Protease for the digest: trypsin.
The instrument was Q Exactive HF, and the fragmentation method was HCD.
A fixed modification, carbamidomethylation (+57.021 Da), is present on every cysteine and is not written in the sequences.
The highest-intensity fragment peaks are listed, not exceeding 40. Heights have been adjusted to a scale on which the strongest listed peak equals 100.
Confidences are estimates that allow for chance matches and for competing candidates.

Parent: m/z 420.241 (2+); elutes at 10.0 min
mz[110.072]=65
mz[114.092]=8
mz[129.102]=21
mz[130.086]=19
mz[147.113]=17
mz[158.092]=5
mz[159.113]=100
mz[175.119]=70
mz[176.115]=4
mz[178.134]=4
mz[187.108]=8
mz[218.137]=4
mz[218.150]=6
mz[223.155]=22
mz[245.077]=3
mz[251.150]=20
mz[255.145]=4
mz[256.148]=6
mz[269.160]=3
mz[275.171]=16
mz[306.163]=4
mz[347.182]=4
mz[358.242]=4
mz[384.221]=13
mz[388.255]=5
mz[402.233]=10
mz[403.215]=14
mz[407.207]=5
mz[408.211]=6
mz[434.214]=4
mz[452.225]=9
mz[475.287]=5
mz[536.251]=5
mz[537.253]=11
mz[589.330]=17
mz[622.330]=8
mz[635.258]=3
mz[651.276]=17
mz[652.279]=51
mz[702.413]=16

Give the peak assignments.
[(147.113, "y1+ +K"), (218.150, "y2+ +A"), (275.171, "y3+ +G"), (388.255, "y4+ +I"), (475.287, "y5+ +S"), (589.330, "y6+ +N"), (702.413, "y7+ +L"), (251.150, "b2+ +HL"), (452.225, "b4+ +NS"), (622.330, "b6+ +IG"), (129.102, "y1-H2O+"), (130.086, "y1-NH3+"), (434.214, "b4-H2O+"), (223.155, "a2+"), (110.072, "immonium H")]

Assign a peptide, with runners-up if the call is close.
HLNSIGAK [99%]

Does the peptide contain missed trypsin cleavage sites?
No.

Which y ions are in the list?
y1, y2, y3, y4, y5, y6 and y7.